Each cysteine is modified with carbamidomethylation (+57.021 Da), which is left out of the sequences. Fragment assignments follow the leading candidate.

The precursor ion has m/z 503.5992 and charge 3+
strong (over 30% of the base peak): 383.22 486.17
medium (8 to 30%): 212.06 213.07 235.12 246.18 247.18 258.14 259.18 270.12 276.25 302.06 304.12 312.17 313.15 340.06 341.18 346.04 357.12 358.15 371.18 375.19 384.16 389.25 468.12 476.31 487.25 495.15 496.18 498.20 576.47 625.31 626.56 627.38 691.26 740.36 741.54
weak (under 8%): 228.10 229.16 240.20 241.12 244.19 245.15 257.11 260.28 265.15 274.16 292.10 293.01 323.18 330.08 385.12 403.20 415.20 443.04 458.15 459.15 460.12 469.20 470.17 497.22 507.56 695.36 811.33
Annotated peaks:
- b2-NH3, 240.20
- b2, 257.11
- y2, 312.17
- b3, 358.15
- y6++, 371.18
- y3, 383.22
- y3 iso1, 384.16
- y4, 496.18
- y4 iso1, 497.22
- y10++, 576.47
- y5, 625.31
- y6, 740.36
- y7, 811.33
Top candidate: KKTPNEADEIAHR
Estimated probability: 99%
Formula: C63H105N21O22
Error: +1.0 ppm
Cleavages seen: 8 of 12
Protein: DEAD-box ATP-dependent RNA helicase CshB (cshB, P54475)
Taxon: Bacillus subtilis
Neutral mass: 1507.776 Da
Order not shown by the fragments: P4-E6, H12-R13

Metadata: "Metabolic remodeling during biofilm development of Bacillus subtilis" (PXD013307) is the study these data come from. Taxon: Bacillus subtilis subsp. subtilis NCIB 3610 = ATCC 6051 = DSM 10. Sample details: strain: NCIB 3610; material: pellicle biofilm cells; time: 32 h. The peptides result from digestion with trypsin. Fragmentation mode: HCD. Fragments were measured at unit resolution, so match them within 0.5 m/z.